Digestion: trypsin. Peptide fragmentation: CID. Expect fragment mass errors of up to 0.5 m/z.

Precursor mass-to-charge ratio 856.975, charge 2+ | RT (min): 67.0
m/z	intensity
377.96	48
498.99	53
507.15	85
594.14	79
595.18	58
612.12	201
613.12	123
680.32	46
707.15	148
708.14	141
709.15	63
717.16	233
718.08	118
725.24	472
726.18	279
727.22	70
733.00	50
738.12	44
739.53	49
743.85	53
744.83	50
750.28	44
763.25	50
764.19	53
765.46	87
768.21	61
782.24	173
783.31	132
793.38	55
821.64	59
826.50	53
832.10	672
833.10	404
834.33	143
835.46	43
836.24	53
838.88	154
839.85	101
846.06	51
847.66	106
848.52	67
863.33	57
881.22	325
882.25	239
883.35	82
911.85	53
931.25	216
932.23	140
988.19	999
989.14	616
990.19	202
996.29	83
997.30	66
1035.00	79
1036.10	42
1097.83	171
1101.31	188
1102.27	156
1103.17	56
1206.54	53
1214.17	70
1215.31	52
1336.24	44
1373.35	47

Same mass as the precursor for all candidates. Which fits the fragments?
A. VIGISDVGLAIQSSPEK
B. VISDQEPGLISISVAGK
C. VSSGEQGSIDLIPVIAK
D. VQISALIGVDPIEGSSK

Selected: D, VQISALIGVDPIEGSSK. Match counts for b and y ions: 0 for A, 2 for B, 1 for C and 17 for D.

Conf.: 99%
Fragment ions:
377.96  y4
498.99  b5
507.15  y5
594.14  b6-H2O
612.12  b6
707.15  b7-H2O
717.16  y7
718.08  y7 13C
725.24  b7
726.18  b7 13C
764.19  b8-H2O
782.24  b8
832.10  y8
833.10  y8 13C
847.66  precursor-H2O++
863.33  b9-H2O
881.22  b9
931.25  y9
932.23  y9 13C
988.19  y10
989.14  y10 13C
996.29  b10
997.30  b10 13C
1101.31  y11
1102.27  y11 13C
1206.54  b12